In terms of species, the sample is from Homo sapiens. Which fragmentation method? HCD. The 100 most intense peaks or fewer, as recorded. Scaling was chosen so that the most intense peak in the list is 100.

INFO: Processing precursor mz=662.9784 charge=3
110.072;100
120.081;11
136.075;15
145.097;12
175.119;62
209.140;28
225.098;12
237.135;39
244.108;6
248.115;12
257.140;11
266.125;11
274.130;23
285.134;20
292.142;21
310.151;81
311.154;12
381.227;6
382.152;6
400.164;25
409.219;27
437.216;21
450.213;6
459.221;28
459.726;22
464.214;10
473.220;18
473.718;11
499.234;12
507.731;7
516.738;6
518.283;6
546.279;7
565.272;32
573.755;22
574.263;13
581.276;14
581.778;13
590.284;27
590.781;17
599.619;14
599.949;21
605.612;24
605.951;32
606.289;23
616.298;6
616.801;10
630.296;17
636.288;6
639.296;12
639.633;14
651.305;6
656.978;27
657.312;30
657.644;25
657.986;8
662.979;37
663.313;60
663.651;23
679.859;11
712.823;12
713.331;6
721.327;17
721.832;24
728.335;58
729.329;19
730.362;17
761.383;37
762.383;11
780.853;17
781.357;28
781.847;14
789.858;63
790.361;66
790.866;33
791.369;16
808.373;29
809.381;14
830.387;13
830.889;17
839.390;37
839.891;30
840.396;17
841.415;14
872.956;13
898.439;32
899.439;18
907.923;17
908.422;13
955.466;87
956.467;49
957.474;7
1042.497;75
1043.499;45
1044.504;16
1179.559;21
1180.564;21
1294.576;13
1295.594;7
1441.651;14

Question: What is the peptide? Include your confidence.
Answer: ATHVHFDHSGGLYQFDR
Confidence: 99%
Close rivals: none in contention

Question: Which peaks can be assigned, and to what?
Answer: 110.072: H immonium | 120.081: F immonium | 136.075: Y immonium | 145.097: a2 | 175.119: y1 | 209.140: int HV-CO | 225.098: int HS | 237.135: int HV | 257.140: int HF-CO | 274.130: y4-H2O^2 | 285.134: int HF | 292.142: b3-H2O | 310.151: b3 | 311.154: b3 iso1 | 381.227: a4 | 400.164: int HFD | 409.219: b4 | 437.216: y3 | 464.214: b8-H2O^2 | 473.220: b8^2 | 473.718: b8^2 iso1 | 499.234: int VHFD | 507.731: b9-H2O^2 | 516.738: b9^2 | 518.283: a5 | 546.279: b5 | 565.272: y4 | 573.755: b11^2 | 581.276: y10-H2O^2 | 581.778: y10-H2O^2 iso1 | 590.284: y10^2 | 590.781: y10^2 iso1 | 630.296: b12^2 | 639.296: y16^3 | 639.633: y16^3 iso1 | 656.978: parent-H2O^3 | 657.312: parent-H2O^3 iso1 | 657.644: parent-H2O^3 iso2 | 662.979: parent^3 | 663.313: parent^3 iso1 | 663.651: parent^3 iso2 | 712.823: y12-NH3^2 | 713.331: y12-NH3^2 iso1 | 721.327: y12^2 | 721.832: y12^2 iso1 | 728.335: y5 | 780.853: y13-H2O^2 | 781.357: y13-H2O^2 iso1 | 789.858: y13^2 | 790.361: y13^2 iso1 | 790.866: y13^2 iso2 | 791.369: y13^2 iso3 | 808.373: b7 | 809.381: b7 iso1 | 830.387: y14-H2O^2 | 830.889: y14-NH3^2 | 839.390: y14^2 | 839.891: y14^2 iso1 | 840.396: y14^2 iso2 | 841.415: y6 | 898.439: y7 | 899.439: y7 iso1 | 907.923: y15^2 | 908.422: y15^2 iso1 | 955.466: y8 | 956.467: y8 iso1 | 957.474: y8 iso2 | 1042.497: y9 | 1043.499: y9 iso1 | 1044.504: y9 iso2 | 1179.559: y10 | 1180.564: y10 iso1 | 1294.576: y11 | 1441.651: y12